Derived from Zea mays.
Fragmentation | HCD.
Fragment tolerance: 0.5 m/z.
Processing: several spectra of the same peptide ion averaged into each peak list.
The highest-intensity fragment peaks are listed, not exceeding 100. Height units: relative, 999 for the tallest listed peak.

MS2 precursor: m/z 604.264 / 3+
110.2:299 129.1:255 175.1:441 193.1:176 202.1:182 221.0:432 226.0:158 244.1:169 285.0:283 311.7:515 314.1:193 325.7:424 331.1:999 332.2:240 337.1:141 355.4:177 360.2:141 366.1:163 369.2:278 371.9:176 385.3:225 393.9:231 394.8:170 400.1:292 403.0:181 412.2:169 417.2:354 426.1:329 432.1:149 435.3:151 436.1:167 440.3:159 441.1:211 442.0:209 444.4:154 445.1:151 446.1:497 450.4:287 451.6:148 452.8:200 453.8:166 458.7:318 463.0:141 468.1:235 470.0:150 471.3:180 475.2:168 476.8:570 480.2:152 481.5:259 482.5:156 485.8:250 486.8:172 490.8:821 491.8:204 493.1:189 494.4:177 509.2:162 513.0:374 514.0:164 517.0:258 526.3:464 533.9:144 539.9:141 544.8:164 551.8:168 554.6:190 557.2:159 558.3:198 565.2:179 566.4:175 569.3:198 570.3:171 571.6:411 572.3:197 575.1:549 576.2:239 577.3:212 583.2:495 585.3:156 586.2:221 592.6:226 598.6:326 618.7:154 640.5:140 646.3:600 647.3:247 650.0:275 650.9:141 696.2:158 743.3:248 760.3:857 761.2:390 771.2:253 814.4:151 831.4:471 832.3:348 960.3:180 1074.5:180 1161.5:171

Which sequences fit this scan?
M[Oxidation]HDLHSNEANAEDGVR, probability 0.99

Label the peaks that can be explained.
331.1	y3+
760.3	y7+
490.8	b8++
646.3	y6+
575.1	y5+
446.1	y4+
583.2	b10++
831.4	y8+
526.3	b9++
175.1	y1+
325.7	b5++
761.2	y7+ 13C
513.0	b4+
426.1	b7++
598.6	prec-H2O+++
400.1	b3+
285.0	b2+
369.2	b6++
650.0	y12++ or b5+
743.3	y7-NH3+
647.3	y6+ 13C
576.2	y5+ 13C
314.1	y3-NH3+
1074.5	y10+
960.3	y9+
1161.5	y11+
514.0	b4+ 13C
557.2	y5-H2O+
618.7	b11++

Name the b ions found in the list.
b2, b3, b4, b5, b6, b7, b8, b9, b10 and b11.

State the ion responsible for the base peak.
The peak at m/z 331.1 is assigned to y3+, which represents the last 3 residues (GVR), charge 1+.

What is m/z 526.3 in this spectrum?
The signal at m/z 526.3 corresponds to b9++, namely the first 9 residues (MHDLHSNEA), charge 2+.